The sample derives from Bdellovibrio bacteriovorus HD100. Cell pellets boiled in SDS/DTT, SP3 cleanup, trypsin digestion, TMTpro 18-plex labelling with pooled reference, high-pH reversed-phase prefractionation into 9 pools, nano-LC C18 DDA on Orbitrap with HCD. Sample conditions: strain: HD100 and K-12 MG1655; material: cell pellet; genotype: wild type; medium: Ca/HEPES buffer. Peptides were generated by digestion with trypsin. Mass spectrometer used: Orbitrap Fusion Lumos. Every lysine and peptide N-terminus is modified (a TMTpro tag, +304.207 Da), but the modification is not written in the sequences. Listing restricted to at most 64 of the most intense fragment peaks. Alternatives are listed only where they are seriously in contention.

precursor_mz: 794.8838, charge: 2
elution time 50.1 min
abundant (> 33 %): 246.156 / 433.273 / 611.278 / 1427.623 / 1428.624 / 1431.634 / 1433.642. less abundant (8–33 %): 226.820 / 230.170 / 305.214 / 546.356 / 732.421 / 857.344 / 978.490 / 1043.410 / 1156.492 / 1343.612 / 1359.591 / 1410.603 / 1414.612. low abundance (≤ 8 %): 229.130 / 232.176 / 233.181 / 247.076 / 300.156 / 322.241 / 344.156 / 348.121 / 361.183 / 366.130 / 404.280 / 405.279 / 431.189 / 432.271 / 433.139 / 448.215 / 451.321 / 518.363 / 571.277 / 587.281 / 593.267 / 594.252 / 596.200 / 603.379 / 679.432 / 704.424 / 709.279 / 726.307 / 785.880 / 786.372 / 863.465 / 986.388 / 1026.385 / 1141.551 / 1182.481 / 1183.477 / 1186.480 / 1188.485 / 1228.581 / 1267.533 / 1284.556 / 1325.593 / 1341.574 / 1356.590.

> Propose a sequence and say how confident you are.
QIGEMDYSDAR
Confidence: 0.99

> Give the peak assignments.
{"y_2 +AR": 246.156, "y_3 +D": 361.183, "y_4 +S": 448.215, "y_5 +Y": 611.278, "y_6 +D": 726.307, "y_7 +M": 857.344, "y_8 +E": 986.388, "y_9 +G": 1043.410, "y_10 +I": 1156.492, "b_1 +Q": 433.273, "b_2 +I": 546.356, "b_3 +G": 603.379, "b_4 +E": 732.421, "b_5 +M": 863.465, "b_6 +D": 978.490, "b_7 +Y": 1141.551, "b_8 +S": 1228.581, "b_9 +D": 1343.612, "y_2-NH3": 229.130, "y_3-NH3": 344.156, "y_4-NH3": 431.189, "y_5-H2O": 593.267, "y_5-NH3": 594.252, "y_6-NH3": 709.279, "y_9-NH3": 1026.385, "b_9-H2O": 1325.593, "a_1": 405.279, "a_2": 518.363, "a_4": 704.424, "precursor-H2O 2+": 785.880, "precursor-NH3 2+": 786.372, "int(MD)": 247.076, "int(IGE)": 300.156, "int(DYS-H2O)": 348.121, "int(DYS)": 366.130, "int(GEMD)": 433.139, "whole tag": 305.214}